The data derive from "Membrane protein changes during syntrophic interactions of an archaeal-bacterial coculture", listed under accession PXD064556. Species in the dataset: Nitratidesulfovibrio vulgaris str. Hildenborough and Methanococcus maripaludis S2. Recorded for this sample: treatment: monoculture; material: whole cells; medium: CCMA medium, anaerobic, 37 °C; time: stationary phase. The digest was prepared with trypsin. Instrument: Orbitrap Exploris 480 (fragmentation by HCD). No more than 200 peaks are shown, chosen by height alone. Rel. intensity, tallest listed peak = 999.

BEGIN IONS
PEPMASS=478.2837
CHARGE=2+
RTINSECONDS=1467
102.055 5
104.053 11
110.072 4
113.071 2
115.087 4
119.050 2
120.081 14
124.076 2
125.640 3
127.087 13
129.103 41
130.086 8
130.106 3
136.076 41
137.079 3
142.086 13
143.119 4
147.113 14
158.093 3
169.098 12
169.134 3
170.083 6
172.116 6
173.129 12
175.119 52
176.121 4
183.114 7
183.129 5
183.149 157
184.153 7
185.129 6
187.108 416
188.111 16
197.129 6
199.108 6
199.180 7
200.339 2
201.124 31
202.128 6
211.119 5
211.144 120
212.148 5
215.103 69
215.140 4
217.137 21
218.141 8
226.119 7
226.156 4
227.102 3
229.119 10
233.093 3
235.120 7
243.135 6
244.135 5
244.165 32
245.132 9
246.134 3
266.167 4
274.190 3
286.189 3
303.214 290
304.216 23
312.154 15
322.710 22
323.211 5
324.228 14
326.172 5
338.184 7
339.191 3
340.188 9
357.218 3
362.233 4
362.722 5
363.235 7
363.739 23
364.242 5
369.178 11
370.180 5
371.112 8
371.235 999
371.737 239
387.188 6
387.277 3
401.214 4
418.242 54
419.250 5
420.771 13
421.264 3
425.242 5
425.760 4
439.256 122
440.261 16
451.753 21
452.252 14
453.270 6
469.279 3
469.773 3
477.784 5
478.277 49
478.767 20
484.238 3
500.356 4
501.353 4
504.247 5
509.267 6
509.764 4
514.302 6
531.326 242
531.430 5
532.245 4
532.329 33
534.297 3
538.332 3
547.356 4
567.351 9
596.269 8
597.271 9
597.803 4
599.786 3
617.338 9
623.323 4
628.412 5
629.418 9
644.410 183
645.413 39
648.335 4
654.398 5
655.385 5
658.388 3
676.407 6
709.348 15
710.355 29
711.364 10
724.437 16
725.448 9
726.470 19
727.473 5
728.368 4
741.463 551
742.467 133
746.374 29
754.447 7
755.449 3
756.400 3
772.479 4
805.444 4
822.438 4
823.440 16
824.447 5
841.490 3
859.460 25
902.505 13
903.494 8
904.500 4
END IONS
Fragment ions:
ion	m/z
y1	175.119
y2	303.214
y3	418.242
y4	531.326
y4^2+	266.167
y5	644.410
y5^2+	322.710
y6	741.463
y6^2+	371.235
y7^2+	420.771
b2	215.103
b3	312.154
b4	425.242
y1-17	158.093
y2-17	286.189
y3-17	401.214
y4-17	514.302
y6-17	724.437
y6-18^2+	362.233
y6-17^2+	362.722
a2	187.108
prec-18^2+	469.279
prec-17^2+	469.773
int. VP-28	169.134
int. PL-28	183.149
int. VP	197.129
int. ID-28	201.124
int. PL	211.144
int. ID	229.119
int. PLI	324.228
int. PLID	439.256
int. PLIDK	567.351
y1 M+1	176.121
int. PL-28 M+1	184.153
a2 M+1	188.111
int. ID-28 M+1	202.128
int. PL M+1	212.148
y2 M+1	304.216
y5^2+ M+1	323.211
y6^2+ M+1	371.737
int. PLID M+1	440.261
y4 M+1	532.329
y5 M+1	645.413
y6 M+1	742.467
Best hit: DVPLIDKR
How sure: confident, 99%
Calculated mass: 954.5498 Da; Mass error: +3.2 ppm; Backbone bonds with an ion: 7 of 7; Protein: Translation initiation factor 5A (eif5a, Q6LYN8); Organism: Methanococcus maripaludis